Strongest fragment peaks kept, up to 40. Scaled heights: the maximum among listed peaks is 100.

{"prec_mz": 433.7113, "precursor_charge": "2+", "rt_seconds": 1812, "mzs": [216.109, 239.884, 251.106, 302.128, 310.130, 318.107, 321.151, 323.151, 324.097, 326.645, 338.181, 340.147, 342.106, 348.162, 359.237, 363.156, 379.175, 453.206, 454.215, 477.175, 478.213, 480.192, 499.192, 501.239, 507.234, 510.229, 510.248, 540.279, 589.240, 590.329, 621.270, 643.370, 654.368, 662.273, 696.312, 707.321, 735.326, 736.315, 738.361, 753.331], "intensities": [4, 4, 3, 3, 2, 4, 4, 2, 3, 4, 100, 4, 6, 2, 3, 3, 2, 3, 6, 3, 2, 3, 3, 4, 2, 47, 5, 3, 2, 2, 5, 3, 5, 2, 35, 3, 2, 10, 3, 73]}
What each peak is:
m/z 338.18: y2
m/z 453.21: y3
m/z 510.23: y4
m/z 696.31: y5
m/z 753.33: y6
m/z 321.15: y2-NH3
m/z 340.15: y5-NH3 2+
m/z 735.33: y6-H2O
Call: LGWGDYR
Estimated probability: 0.99
Elemental formula: C40H55N11O11
Monoisotopic mass: 865.4083 Da
Mass error: -0.2 ppm
Explained intensity: 71%
Backbone bonds with an ion: 5 of 6
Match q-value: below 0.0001
Protein: Alpha2 macroglobulin domain-containing extracellular protein (CCNA_03686, A0A0H3CDR9)
Location: 768-774
Measured neutral mass: 865.408 Da
Stretches of unproven order: Y6-R7

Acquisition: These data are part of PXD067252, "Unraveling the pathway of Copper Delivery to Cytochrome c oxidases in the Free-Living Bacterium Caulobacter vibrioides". The sample was taken from Caulobacter vibrioides NA1000. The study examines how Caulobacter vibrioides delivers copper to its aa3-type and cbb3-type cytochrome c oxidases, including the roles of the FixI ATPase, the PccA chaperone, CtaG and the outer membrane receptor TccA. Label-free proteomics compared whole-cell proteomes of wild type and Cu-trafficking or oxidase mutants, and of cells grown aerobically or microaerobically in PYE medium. Conditions of this sample: strain: NA1000; material: whole cells. Proteolytic enzyme: trypsin. Source instrument: timsTOF Pro.